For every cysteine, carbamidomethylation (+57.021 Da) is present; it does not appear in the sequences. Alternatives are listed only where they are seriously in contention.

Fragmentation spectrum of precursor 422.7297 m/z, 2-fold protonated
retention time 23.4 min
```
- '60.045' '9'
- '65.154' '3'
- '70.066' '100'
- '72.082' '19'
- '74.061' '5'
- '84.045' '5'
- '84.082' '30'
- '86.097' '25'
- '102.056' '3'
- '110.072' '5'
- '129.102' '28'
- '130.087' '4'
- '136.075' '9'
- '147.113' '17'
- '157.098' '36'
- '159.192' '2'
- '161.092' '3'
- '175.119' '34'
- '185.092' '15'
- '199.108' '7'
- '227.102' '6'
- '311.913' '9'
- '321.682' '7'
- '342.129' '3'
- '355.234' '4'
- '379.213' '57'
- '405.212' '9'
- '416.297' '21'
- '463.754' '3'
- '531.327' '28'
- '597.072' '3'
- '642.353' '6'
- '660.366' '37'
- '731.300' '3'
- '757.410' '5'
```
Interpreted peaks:
Imm-P	70.066
y6++	379.213
y5+	660.366
a2+	157.098
y1+	175.119
Imm-K-NH3	84.082
y4+	531.327
Imm-L/I	86.097
y3+	416.297
b2+	185.092
a1+	60.045
y5-H2O++	321.682
PE-CO internal	199.108
PE internal	227.102
y5-H2O+	642.353
Imm-E-H2O	84.045
PED internal	342.129
Imm-E	102.056
Proposed sequence: SPEDLKR
Assignment confidence: 0.99
Modifications: none; Chemical formula: C35H61N11O13; Neutral mass: 843.445 Da; Order not fixed by the main ion series: L5-K6

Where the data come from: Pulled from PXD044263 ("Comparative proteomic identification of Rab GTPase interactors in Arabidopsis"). Biological source: Arabidopsis thaliana. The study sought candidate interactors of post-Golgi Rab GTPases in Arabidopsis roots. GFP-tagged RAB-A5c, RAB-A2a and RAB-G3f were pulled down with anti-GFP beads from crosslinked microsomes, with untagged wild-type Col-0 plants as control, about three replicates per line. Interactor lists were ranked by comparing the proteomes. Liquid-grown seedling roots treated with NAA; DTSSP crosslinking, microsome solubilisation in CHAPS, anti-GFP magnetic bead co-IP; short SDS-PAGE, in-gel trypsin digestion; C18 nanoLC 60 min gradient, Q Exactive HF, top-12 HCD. Experimental condition: strain: Col-0; material: roots; treatment: naphthyl acetic acid; dose: 5 µM; time: 3 days after treatment (17 days growth); medium: 0.3x Murashige and Skoog, 1% sucrose, liquid; extract: anti-GFP co-immunoprecipitation of crosslinked microsomes. The protein sample was treated with trypsin for digestion.